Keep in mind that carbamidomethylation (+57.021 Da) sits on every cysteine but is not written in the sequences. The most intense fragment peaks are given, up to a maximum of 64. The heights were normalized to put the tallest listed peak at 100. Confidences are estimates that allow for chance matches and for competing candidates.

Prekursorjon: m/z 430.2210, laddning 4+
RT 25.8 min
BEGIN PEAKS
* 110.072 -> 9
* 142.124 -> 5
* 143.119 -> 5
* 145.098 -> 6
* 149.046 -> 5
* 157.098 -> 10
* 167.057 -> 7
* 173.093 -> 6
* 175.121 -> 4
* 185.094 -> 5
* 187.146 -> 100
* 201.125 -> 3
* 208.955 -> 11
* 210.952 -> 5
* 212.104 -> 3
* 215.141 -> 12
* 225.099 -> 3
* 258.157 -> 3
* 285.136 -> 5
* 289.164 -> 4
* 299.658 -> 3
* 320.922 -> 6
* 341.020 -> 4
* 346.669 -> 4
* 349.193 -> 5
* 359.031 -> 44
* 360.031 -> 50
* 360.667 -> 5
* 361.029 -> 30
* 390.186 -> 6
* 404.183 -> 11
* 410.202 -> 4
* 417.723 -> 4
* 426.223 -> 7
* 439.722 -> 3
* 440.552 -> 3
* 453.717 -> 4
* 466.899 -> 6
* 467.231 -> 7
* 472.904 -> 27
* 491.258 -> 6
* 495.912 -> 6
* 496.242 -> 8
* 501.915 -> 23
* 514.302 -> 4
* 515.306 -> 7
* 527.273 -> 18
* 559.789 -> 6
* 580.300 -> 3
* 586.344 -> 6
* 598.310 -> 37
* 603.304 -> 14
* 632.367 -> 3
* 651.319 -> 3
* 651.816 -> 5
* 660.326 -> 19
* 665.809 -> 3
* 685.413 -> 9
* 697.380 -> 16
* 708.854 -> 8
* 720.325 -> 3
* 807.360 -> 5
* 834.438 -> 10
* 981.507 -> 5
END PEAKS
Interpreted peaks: imm. H 110.072 | AT-CO internal 145.098 | SP-CO internal 157.098 | AT internal 173.093 | y1 175.121 | SP internal 185.094 | a2 187.146 | IS internal 201.125 | PN internal 212.104 | b2 215.141 | SH internal 225.099 | HF internal 285.136 | y2 289.164 | y5²⁺ 299.658 | y6²⁺ 349.193 | y7²⁺ 417.723 | y3 426.223 | y11³⁺ 440.552 | y12³⁺ 472.904 | y8²⁺ 491.258 | b5-NH3 496.242 | y13³⁺ 501.915 | y4 527.273 | y9²⁺ 559.789 | y5-H2O 580.300 | y5 598.310 | y10²⁺ 603.304 | y11-H2O²⁺ 651.319 | y11-NH3²⁺ 651.816 | y11²⁺ 660.326 | y6 697.380 | y12²⁺ 708.854 | PNSHFH internal 720.325 | y7 834.438 | y8 981.507
Best match: TISPNSHFHVATHNR
Chance of being right: 99%
Theoretical neutral mass: 1716.8444 Da
Matched intensity: 60%
Bond coverage: 13 of 14
Protein match: Protocadherin beta-5 (PCDHB5, Q9Y5E4)
Protein positions: 171-185
Observed mass: 1716.855 Da
Residues whose order the peaks leave open: T1-I2

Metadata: The material is from Homo sapiens. Which fragmentation method? HCD.